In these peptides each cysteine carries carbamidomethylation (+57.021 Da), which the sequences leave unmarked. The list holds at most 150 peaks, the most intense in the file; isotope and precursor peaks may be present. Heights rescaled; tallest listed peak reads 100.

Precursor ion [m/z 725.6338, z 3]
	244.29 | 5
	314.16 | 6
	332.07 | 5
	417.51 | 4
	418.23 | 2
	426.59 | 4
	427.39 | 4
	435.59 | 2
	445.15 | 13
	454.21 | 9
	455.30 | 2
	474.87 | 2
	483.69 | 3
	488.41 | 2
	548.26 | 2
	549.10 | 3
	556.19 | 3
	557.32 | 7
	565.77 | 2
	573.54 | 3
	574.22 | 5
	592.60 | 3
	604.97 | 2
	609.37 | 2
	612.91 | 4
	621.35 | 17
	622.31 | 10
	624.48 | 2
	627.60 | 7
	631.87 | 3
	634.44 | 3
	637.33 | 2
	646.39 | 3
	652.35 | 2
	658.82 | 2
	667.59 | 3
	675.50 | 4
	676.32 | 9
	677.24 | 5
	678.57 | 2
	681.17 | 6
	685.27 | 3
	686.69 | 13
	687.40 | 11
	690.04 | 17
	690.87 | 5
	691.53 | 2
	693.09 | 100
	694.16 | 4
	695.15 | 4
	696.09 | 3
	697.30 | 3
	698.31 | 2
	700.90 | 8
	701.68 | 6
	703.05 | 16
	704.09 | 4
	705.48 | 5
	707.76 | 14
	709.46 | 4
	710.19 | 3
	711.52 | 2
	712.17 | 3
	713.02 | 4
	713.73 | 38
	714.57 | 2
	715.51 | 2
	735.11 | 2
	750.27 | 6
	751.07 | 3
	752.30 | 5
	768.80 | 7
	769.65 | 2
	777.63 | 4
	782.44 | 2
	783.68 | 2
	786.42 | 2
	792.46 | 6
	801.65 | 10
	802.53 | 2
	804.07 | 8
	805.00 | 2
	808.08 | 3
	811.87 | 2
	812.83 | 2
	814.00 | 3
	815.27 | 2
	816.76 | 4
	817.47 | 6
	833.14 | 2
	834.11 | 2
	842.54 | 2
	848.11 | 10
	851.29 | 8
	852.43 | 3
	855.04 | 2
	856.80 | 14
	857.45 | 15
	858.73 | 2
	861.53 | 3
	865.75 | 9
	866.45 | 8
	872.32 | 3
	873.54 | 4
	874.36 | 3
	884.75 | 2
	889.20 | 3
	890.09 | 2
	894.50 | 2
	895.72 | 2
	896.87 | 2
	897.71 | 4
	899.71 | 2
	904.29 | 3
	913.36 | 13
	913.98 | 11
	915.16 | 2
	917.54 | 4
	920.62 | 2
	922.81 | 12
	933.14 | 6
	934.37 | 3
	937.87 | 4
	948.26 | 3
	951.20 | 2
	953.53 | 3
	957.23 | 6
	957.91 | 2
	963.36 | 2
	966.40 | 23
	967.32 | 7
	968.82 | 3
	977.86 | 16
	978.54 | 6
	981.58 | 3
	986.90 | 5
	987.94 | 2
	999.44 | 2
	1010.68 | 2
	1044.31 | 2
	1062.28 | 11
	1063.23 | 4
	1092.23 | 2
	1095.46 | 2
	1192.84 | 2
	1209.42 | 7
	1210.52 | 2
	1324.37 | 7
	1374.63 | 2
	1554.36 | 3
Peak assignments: 332.07 is b3; 445.15 is b4; 454.21 is y4; 455.30 is y4 isotope; 574.22 is b5; 621.35 is y5; 652.35 is y6-H3PO4; 686.69 is y11^2+; 693.09 is precursor-H3PO4^3+; 703.05 is b6; 704.09 is b6 isotope; 713.73 is b12^2+; 750.27 is y6; 801.65 is y13^2+; 851.29 is y7; 852.43 is y7 isotope; 856.80 is y14-H2O^2+; 865.75 is y14^2+; 913.36 is y15-H2O^2+; 922.81 is y15^2+; 933.14 is b8; 966.40 is y8 or b16^2+; 977.86 is y16-H2O^2+; 1062.28 is b9; 1063.23 is b9 isotope; 1209.42 is b10; 1210.52 is b10 isotope; 1324.37 is b11; 1374.63 is y12-H3PO4
Peptide: DSEIEETEEFDTES(ph)PLPK
Confidence in the match: very strong
Also possible: nothing close
Calculated monoisotopic mass: 2173.8828 Da | Mass error: -1.5 ppm | Bond coverage: 12 of 17 | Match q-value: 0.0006 | Neutral mass: 2173.880 Da | Residues the ladder does not order: D1-E3, P15-K18

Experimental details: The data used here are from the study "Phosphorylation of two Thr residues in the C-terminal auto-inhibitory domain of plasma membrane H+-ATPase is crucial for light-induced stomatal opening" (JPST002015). The sample under study is from Arabidopsis thaliana. Experimental condition: material: guard cell protoplasts; extract: phosphopeptides (HAMMOC enrichment). Enzyme: trypsin. The instrument used was LTQ Orbitrap. Expect fragment mass errors of up to 0.5 m/z.